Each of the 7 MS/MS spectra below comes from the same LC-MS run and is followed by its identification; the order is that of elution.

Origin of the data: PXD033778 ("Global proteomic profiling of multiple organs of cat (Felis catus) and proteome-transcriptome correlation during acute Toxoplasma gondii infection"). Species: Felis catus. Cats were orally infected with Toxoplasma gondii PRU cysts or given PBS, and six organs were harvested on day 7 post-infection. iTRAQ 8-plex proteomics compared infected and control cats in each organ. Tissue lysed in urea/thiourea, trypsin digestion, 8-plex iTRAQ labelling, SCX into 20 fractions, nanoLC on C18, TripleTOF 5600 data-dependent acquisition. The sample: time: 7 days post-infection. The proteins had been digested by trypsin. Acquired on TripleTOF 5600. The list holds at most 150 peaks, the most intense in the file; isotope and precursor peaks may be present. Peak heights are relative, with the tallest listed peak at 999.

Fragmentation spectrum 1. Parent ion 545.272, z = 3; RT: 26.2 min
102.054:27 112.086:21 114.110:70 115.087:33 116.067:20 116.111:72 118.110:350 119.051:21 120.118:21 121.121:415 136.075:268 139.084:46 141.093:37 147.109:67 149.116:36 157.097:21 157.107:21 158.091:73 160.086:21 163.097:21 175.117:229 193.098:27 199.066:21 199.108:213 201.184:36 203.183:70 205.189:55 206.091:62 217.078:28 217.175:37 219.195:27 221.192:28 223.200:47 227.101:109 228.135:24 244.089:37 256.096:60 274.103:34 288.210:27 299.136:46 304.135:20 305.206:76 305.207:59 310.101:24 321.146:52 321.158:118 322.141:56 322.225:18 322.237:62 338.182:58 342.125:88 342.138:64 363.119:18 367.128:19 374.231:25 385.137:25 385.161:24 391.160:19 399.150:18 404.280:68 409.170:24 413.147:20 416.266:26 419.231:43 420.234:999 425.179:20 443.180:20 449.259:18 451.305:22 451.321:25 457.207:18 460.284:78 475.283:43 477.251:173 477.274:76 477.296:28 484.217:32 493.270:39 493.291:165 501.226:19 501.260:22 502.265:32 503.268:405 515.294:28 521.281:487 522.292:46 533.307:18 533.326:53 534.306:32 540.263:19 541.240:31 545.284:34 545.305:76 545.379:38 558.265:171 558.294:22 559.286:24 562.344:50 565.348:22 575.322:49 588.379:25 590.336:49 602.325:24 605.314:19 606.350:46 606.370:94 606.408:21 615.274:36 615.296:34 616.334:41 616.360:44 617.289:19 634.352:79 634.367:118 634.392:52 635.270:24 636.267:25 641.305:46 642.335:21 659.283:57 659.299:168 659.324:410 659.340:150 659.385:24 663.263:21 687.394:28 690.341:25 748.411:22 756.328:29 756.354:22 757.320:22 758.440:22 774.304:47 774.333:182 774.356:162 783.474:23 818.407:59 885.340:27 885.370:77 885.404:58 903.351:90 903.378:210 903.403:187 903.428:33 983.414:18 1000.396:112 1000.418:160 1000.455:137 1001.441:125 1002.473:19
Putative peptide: [iTRAQ8plex]-DTLPEDTGYYR
Confidence: 0.99
Modified residues: an iTRAQ 8-plex tag on the N-terminus
Protein: Titin (TTN, A0ABI8A553)
Species: Felis catus
Residues whose order the peaks leave open: G8-Y9
Identified fragments: 102.054 is imm(E), 112.086 is imm(R-NH3), 114.110 is tag reporter, 116.111 is tag reporter, 118.110 is tag reporter, 120.118 is tag reporter, 121.121 is tag reporter, 136.075 is imm(Y), 157.107 is y1-H2O, 158.091 is y1-NH3, 175.117 is y1, 199.108 is int. PE-CO, 217.078 is int. DT, 227.101 is int. PE, 274.103 is int. DTG, 321.158 is y2-NH3, 322.141 is int. TGY, 338.182 is y2, 342.125 is int. PED, 420.234 is b1, 443.180 is y7-H2O++, 484.217 is y3-NH3, 493.291 is a2, 503.268 is b2-H2O, 521.281 is b2, 541.240 is y4-NH3, 558.265 is y4, 606.370 is a3, 616.360 is b3-H2O, 634.367 is b3, 641.305 is y5-H2O, 659.324 is y5, 663.263 is int. PEDTGY, 756.328 is y6-H2O, 757.320 is y6-NH3, 774.333 is y6, 885.370 is y7-H2O, 903.378 is y7, 983.414 is y8-NH3, 1000.455 is y8

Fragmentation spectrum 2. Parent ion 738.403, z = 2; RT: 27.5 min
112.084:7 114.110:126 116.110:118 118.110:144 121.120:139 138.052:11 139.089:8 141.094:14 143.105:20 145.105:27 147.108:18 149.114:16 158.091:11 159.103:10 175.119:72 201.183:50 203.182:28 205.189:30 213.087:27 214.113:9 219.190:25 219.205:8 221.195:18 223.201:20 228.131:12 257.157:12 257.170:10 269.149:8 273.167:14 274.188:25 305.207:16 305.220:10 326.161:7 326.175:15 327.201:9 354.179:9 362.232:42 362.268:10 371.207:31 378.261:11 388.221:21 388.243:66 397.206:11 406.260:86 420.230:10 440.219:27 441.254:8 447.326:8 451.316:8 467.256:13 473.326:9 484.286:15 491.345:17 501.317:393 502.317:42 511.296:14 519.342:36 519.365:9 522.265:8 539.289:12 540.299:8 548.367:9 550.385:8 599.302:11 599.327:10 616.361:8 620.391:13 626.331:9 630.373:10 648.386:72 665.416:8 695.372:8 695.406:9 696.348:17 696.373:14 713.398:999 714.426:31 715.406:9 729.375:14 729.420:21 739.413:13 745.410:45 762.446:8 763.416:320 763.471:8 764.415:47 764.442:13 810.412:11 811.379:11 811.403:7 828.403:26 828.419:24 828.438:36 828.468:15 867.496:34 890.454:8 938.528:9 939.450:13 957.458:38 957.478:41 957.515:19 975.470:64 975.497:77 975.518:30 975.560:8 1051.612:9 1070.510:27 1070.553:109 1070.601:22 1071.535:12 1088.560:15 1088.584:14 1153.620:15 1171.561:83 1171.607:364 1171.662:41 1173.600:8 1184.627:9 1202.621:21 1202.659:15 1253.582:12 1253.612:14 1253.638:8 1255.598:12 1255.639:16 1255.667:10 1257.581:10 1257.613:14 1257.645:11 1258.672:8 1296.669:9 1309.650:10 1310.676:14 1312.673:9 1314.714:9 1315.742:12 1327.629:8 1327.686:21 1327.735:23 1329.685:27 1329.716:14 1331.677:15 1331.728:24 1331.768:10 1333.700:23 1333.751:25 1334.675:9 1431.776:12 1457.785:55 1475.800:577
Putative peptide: [iTRAQ8plex]-TLEDPDLNVR
Confidence: 0.99
Modified residues: an iTRAQ 8-plex tag on the N-terminus
Protein: TATA-binding protein interacting (TIP20) domain-containing protein (CAND1, A0ABI7XIP5)
Species: Felis catus
Residues whose order the peaks leave open: P5-D6
Identified fragments: 114.110 is tag reporter, 116.110 is tag reporter, 118.110 is tag reporter, 121.120 is tag reporter, 158.091 is y1-NH3, 175.119 is y1, 213.087 is int. DP, 257.157 is y2-NH3, 274.188 is y2, 327.201 is int. LNV, 371.207 is y3-NH3, 378.261 is a1, 406.260 is b1, 484.286 is y4-NH3, 491.345 is a2, 501.317 is y4, 502.317 is y4 iso1, 519.342 is b2, 620.391 is a3, 630.373 is b3-H2O, 648.386 is b3, 695.372 is y6-H2O, 696.373 is y6-NH3, 713.398 is y6, 745.410 is b4-H2O, 763.416 is b4, 764.415 is b4 iso1, 810.412 is y7-H2O, 811.403 is y7-NH3, 828.419 is y7, 939.450 is y8-H2O, 957.458 is y8, 957.478 is b6-H2O, 975.497 is b6, 1070.553 is y9, 1088.584 is b7, 1184.627 is b8-H2O, 1202.621 is b8, 1475.800 is p

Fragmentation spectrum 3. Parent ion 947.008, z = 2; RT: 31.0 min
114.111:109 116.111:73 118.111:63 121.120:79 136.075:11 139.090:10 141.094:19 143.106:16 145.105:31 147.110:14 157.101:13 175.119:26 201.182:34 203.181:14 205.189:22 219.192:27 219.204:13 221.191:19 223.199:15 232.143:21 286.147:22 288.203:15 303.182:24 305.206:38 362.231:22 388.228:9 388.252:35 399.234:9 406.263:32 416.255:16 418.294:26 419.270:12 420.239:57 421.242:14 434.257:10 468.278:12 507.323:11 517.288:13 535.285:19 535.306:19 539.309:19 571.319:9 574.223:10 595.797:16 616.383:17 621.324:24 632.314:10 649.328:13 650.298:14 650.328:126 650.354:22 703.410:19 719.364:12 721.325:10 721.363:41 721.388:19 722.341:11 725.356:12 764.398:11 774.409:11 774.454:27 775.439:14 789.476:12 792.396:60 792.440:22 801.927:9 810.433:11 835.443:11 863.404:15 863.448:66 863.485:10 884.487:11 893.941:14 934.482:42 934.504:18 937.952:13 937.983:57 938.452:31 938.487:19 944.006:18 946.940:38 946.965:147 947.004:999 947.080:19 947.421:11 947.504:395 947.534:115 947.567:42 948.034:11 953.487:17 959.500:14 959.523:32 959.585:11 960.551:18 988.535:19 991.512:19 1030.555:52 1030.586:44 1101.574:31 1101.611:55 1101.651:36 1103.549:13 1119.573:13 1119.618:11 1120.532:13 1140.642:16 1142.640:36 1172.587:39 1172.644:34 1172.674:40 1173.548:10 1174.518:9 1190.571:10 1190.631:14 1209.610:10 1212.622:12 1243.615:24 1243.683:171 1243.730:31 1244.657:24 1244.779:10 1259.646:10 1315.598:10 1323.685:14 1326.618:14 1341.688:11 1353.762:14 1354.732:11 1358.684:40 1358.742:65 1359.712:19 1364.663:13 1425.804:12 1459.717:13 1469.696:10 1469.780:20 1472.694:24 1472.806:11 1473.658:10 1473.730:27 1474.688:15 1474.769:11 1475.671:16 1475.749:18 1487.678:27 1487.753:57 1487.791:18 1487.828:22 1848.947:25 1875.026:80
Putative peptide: [iTRAQ8plex]-TEDAAAAGQASSLLAGR
Confidence: 0.99
Modified residues: an iTRAQ 8-plex tag on the N-terminus
Protein: Thrombospondin-like N-terminal domain-containing protein (COL18A1, A0ABI7ZPG2)
Species: Felis catus
Residues whose order the peaks leave open: none
Identified fragments: 114.111 is tag reporter, 116.111 is tag reporter, 118.111 is tag reporter, 121.120 is tag reporter, 175.119 is y1, 232.143 is y2, 286.147 is y3-NH3, 303.182 is y3, 399.234 is y4-NH3, 406.263 is b1, 416.255 is y4, 517.288 is b2-H2O, 535.306 is b2, 616.383 is y6, 632.314 is b3-H2O, 650.328 is b3, 703.410 is y7, 721.363 is b4, 774.409 is b5-H2O, 774.454 is y8, 792.396 is b5, 863.448 is b6, 884.487 is y9-H2O, 934.482 is b7, 937.983 is p-H2O++, 938.487 is p-H2O++ iso1, 947.004 is p++, 947.504 is p++ iso1, 959.523 is y10, 991.512 is b8, 1030.555 is y11, 1101.574 is b9-H2O, 1101.611 is y12, 1119.573 is b9, 1172.587 is b10-H2O, 1172.644 is y13, 1243.683 is y14, 1259.646 is b11-H2O, 1341.688 is y15-NH3, 1358.684 is y15, 1364.663 is b12, 1459.717 is b13-H2O, 1487.753 is y16

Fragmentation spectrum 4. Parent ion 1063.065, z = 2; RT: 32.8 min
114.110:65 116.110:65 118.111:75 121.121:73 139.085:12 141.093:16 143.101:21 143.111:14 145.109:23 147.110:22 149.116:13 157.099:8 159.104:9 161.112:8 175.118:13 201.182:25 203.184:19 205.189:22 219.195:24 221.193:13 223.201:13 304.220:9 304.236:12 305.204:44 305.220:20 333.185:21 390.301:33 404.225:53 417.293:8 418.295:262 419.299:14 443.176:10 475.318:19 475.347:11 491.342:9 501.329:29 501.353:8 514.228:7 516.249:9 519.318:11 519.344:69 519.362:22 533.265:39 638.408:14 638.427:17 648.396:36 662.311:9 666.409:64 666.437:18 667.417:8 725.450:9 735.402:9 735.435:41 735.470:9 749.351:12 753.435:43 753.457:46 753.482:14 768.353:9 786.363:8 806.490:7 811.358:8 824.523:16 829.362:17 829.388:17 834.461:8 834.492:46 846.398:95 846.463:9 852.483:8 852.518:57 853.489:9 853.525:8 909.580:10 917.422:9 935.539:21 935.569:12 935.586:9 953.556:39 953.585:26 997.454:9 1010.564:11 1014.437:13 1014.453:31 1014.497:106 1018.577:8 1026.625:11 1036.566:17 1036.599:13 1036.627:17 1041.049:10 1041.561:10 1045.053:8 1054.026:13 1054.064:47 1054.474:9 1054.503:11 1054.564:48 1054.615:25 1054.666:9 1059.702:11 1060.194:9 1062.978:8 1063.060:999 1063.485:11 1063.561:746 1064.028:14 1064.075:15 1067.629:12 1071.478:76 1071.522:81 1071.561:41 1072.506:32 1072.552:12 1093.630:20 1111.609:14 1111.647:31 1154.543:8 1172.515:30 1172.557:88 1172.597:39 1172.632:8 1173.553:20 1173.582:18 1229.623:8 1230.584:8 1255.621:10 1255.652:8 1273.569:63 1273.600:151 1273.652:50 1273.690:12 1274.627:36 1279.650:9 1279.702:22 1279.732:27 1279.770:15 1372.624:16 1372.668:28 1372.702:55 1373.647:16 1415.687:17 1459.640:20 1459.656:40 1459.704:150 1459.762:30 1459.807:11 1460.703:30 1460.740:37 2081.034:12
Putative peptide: [iTRAQ8plex]-LTFSVTTGPAPSEEAGTR
Confidence: 0.99
Modified residues: an iTRAQ 8-plex tag on the N-terminus
Protein: Protein-glutamine gamma-glutamyltransferase 2 (TGM2, A0ABI7XZM1)
Species: Felis catus
Residues whose order the peaks leave open: G16-T17
Identified fragments: 114.110 is tag reporter, 116.110 is tag reporter, 118.111 is tag reporter, 121.121 is tag reporter, 175.118 is y1, 333.185 is y3, 390.301 is a1, 404.225 is y4, 418.295 is b1, 419.299 is b1 iso1, 443.176 is int. PSEE, 491.342 is a2, 501.329 is b2-H2O, 516.249 is y5-NH3, 519.344 is b2, 533.265 is y5, 638.427 is a3, 648.396 is b3-H2O, 662.311 is y6, 666.409 is b3, 667.417 is b3 iso1, 725.450 is a4, 735.435 is b4-H2O, 749.351 is y7, 753.435 is b4, 824.523 is a5, 829.362 is y8-NH3, 834.492 is b5-H2O, 846.398 is y8, 852.518 is b5, 853.525 is b5 iso1, 917.422 is y9, 935.539 is b6-H2O, 953.556 is b6, 997.454 is y10-NH3, 1014.497 is y10, 1036.599 is b7-H2O, 1054.064 is p-H2O++, 1054.474 is y11-NH3, 1054.564 is p-H2O++ iso1, 1054.615 is b7, 1063.060 is p++, 1063.561 is p++ iso1, 1071.522 is y11, 1093.630 is b8-H2O, 1111.647 is b8, 1154.543 is y12-H2O, 1172.557 is y12, 1173.553 is y12 iso1, 1273.600 is y13, 1279.732 is b10, 1372.668 is y14, 1459.704 is y15, 1460.703 is y15 iso1

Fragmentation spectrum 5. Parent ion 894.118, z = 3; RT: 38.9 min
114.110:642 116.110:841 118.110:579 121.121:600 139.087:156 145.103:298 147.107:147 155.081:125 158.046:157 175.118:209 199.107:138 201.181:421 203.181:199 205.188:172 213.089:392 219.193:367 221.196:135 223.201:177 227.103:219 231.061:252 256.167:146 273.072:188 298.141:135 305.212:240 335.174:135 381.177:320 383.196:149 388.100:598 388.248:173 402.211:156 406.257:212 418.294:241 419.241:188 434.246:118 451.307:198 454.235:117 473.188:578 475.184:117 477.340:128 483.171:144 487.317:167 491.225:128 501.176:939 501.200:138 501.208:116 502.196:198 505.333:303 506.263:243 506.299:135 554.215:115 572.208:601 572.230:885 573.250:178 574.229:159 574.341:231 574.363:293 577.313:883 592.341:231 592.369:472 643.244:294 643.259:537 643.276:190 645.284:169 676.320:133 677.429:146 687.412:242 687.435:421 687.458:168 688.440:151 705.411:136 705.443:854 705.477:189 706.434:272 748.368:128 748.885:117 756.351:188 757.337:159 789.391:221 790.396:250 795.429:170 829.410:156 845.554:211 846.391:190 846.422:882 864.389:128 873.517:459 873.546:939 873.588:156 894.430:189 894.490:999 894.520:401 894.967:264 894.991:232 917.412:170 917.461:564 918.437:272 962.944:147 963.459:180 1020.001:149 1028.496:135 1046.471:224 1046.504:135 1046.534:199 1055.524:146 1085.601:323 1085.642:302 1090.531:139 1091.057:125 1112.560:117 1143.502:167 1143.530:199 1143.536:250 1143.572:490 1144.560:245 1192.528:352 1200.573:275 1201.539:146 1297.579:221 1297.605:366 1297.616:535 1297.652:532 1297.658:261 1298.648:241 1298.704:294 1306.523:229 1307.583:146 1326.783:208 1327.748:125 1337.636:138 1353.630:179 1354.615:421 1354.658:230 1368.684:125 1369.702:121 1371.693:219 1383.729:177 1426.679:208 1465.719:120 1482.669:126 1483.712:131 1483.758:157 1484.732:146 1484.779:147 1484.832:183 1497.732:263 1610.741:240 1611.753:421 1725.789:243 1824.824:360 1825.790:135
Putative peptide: [iTRAQ8plex]-TVSLPAPDLGAGPGPEAGPDASPFR
Confidence: 0.99
Modified residues: an iTRAQ 8-plex tag on the N-terminus
Protein: tRNA (adenine(58)-N(1))-methyltransferase catalytic subunit TRMT61A (TRMT61A, A0ABI7XCN7)
Species: Felis catus
Residues whose order the peaks leave open: P5-A6, P7-D8, L9-A11, P19-D20, P23-F24
Identified fragments: 114.110 is tag reporter, 116.110 is tag reporter, 118.110 is tag reporter, 121.121 is tag reporter, 175.118 is y1, 298.141 is int. PEA, 305.212 is cleaved tag, 381.177 is int. PAPD, 383.196 is int. PDLG, 402.211 is y3-NH3, 406.257 is b1, 419.241 is y3, 477.340 is a2, 487.317 is b2-H2O, 505.333 is b2, 506.263 is y4, 574.341 is b3-H2O, 577.313 is y5, 592.369 is b3, 687.435 is b4-H2O, 688.440 is b4-H2O iso1, 705.443 is b4, 789.391 is y7, 846.422 is y8, 873.546 is b6, 917.461 is y9, 1028.496 is y10-H2O, 1046.471 is y10, 1085.601 is b8, 1143.536 is y11, 1200.573 is y12, 1297.616 is y13, 1326.783 is b11, 1337.636 is y14-NH3, 1354.658 is y14

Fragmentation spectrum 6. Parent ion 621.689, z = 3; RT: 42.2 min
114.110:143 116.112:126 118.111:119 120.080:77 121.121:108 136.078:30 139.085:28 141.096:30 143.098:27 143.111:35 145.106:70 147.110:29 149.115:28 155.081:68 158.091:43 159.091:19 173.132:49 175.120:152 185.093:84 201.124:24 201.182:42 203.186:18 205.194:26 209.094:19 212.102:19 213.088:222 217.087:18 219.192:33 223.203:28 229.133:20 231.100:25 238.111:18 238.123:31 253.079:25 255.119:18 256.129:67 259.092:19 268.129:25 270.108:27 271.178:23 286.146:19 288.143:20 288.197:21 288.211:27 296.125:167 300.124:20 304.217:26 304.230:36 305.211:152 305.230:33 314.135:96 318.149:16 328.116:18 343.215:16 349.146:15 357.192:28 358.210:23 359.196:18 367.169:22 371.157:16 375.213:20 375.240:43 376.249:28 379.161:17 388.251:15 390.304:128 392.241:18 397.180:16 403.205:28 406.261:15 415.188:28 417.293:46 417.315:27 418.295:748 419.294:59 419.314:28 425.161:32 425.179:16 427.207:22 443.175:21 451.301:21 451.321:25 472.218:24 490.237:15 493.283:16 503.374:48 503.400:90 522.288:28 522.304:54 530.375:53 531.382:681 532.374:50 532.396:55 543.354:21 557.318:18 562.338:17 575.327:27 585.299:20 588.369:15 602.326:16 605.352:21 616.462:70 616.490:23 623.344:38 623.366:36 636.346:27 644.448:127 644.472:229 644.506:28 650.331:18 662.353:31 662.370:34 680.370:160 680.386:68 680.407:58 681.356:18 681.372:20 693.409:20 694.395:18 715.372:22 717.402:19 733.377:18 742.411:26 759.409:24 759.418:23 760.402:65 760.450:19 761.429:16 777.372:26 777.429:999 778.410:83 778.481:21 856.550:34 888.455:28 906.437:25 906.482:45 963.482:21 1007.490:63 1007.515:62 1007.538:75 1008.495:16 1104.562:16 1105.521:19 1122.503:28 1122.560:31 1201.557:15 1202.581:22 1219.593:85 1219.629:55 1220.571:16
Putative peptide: [iTRAQ8plex]-ILIPDTEPGTFSLR
Confidence: 0.99
Modified residues: an iTRAQ 8-plex tag on the N-terminus
Protein: Natural resistance-associated macrophage protein 1 (SLC11A1, A0ABI7Y122)
Species: Felis catus
Residues whose order the peaks leave open: S12-L13
Identified fragments: 114.110 is tag reporter, 116.112 is tag reporter, 118.111 is tag reporter, 121.121 is tag reporter, 155.081 is int. PG, 158.091 is y1-NH3, 175.120 is y1, 185.093 is int. PD-CO, 201.124 is int. SL, 213.088 is int. PD, 231.100 is int. TE, 256.129 is int. PGT, 271.178 is y2-NH3, 296.125 is int. PDT-H2O, 305.211 is cleaved tag, 314.135 is int. PDT, 358.210 is y3-NH3, 375.240 is y3, 390.304 is a1, 418.295 is b1, 522.304 is y4, 531.382 is b2, 605.352 is y5-H2O, 616.462 is a3, 623.344 is y5, 644.472 is b3, 662.370 is y6-H2O, 680.370 is y6, 759.418 is y7-H2O, 760.402 is y7-NH3, 777.429 is y7, 856.550 is b5, 888.455 is y8-H2O, 906.482 is y8, 1007.515 is y9, 1105.521 is y10-NH3, 1122.560 is y10, 1202.581 is y11-NH3, 1219.593 is y11

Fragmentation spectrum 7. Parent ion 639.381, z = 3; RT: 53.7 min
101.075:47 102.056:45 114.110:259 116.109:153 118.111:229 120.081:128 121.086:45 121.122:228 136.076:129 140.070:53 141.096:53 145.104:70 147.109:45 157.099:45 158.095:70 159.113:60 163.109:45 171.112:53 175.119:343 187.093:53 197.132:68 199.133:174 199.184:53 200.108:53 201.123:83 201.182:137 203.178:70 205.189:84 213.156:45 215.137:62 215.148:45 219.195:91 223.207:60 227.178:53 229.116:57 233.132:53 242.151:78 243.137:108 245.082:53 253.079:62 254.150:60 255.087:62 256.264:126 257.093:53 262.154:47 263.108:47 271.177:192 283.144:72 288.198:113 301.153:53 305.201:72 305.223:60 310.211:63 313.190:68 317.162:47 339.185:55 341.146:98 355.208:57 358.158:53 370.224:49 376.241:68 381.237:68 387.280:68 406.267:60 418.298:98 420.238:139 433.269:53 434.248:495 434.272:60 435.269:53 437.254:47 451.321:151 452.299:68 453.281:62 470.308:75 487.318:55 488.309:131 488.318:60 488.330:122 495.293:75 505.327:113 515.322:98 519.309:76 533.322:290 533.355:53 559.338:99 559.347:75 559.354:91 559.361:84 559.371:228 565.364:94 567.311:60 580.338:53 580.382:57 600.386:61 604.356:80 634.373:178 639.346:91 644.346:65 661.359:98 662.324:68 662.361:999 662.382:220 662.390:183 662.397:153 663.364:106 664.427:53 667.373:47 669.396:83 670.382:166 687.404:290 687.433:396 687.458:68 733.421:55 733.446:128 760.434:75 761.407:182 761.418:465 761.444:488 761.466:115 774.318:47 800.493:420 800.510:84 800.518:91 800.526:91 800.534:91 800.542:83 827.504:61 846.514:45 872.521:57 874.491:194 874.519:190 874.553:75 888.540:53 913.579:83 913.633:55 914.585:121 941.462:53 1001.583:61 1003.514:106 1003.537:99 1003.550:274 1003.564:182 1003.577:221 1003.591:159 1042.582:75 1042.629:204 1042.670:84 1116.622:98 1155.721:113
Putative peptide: [iTRAQ8plex]-EVEVLEIIQATVIR
Confidence: 0.99
Modified residues: an iTRAQ 8-plex tag on the N-terminus
Residues whose order the peaks leave open: T11-V12
Identified fragments: 102.056 is imm(E), 114.110 is tag reporter, 116.109 is tag reporter, 118.111 is tag reporter, 121.122 is tag reporter, 158.095 is y1-NH3, 175.119 is y1, 201.123 is int. TV, 229.116 is int. VE, 242.151 is int. IQ, 271.177 is y2-NH3, 288.198 is y2, 406.267 is a1, 434.248 is b1, 470.308 is y4-H2O, 488.318 is y4, 505.327 is a2, 515.322 is b2-H2O, 533.322 is b2, 559.354 is y5, 634.373 is a3, 644.346 is b3-H2O, 662.361 is b3, 669.396 is y6-H2O, 670.382 is y6-NH3, 687.404 is y6, 733.446 is y13-NH3++, 761.444 is b4, 800.493 is y7, 874.519 is b5, 913.579 is y8, 1003.564 is b6, 1042.629 is y9, 1116.622 is b7, 1155.721 is y10